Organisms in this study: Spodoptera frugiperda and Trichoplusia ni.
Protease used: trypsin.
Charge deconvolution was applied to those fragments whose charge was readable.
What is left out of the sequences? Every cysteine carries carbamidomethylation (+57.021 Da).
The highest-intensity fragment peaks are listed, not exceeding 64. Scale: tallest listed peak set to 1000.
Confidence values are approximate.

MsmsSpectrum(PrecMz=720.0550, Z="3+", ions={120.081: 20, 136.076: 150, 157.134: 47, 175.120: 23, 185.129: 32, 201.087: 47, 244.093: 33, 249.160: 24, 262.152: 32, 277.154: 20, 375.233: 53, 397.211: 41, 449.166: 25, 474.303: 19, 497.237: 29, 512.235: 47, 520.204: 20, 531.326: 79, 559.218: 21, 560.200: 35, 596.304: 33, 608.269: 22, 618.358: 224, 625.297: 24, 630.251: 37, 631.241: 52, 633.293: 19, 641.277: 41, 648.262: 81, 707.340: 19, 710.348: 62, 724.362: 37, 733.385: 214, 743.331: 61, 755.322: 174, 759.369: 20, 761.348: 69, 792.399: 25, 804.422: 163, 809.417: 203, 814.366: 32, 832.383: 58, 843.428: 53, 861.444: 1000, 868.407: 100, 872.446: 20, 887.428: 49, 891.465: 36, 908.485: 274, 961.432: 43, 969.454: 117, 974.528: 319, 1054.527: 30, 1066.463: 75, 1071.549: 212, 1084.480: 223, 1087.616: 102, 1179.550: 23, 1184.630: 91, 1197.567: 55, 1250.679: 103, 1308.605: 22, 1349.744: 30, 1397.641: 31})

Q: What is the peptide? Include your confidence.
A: ALQDGPQVVYLLGADSGVISR
How sure: 0.99

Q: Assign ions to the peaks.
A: 175.120 is y1+ | 262.152 is y2+ | 375.233 is y3+ | 474.303 is y4+ | 531.326 is y5+ | 618.358 is y6+ | 733.385 is y7+ | 804.422 is y8+ | 861.444 is y9+ | 974.528 is y10+ | 1087.616 is y11+ | 1250.679 is y12+ | 1349.744 is y13+ | 185.129 is b2+ | 710.348 is b7+ | 809.417 is b8+ | 908.485 is b9+ | 1071.549 is b10+ | 1184.630 is b11+ | 843.428 is y9-H2O+ | 891.465 is b9-NH3+ | 1054.527 is b10-NH3+ | 157.134 is a2+ | 244.093 is int. QD | 249.160 is int. YL-CO | 277.154 is int. YL | 136.076 is Y immonium

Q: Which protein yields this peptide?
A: NADH-ubiquinone oxidoreductase 75 kDa subunit, mitochondrial (LOC113507638, A0A7E5WZL6, Trichoplusia ni), residues 546 to 566 (shared; other genes: 1).

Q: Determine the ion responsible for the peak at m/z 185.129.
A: m/z 185.129 is identified as b2+, representing the first 2 residues (AL), charge 1+.